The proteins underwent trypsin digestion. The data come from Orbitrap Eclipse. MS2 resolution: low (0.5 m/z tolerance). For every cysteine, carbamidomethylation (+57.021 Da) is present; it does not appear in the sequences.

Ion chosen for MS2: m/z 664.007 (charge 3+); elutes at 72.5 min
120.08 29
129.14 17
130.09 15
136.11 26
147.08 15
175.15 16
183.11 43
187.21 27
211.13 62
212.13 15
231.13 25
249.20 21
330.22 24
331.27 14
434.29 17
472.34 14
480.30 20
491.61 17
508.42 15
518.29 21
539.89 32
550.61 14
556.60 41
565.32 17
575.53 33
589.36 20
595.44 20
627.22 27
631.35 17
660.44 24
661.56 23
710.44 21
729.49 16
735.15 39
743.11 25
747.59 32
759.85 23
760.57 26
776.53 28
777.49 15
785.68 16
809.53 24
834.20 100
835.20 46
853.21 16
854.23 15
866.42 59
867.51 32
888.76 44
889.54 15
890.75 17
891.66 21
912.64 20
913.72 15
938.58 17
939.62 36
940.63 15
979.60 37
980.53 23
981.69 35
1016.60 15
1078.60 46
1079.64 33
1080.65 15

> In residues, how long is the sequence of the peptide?
Peptide length = 18 residues.

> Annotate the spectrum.
| m/z | ion |
|---|---|
| 147.08 | y1 +K |
| 434.29 | y3 +WT |
| 660.44 | y5 +PE |
| 747.59 | y6 +S |
| 981.69 | y8 +PH |
| 491.61 | y8^2+ |
| 1078.60 | y9 +P |
| 539.89 | y9^2+ |
| 575.53 | y10^2+ +A |
| 735.15 | y13^2+ +FGD |
| 785.68 | y14^2+ +T |
| 834.20 | y15^2+ +P |
| 556.60 | y15^3+ |
| 890.75 | y16^2+ +L |
| 211.13 | b2 +IP |
| 912.64 | b9 |
| 129.14 | y1-H2O |
| 729.49 | y6-H2O |
| 183.11 | a2 |
| 120.08 | Imm-F |
| 913.72 | b9 iso1 |
| 1079.64 | y9 iso1 |

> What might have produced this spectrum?
  IPLPTFGDAPPHSPEWTK | 99%

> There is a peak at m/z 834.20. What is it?
m/z 834.20 is y15^2+: the last 15 residues (PTFGDAPPHSPEWTK), charge 2+.

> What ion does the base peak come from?
The signal at m/z 834.20 is annotated y15^2+: the last 15 residues (PTFGDAPPHSPEWTK), charge 2+.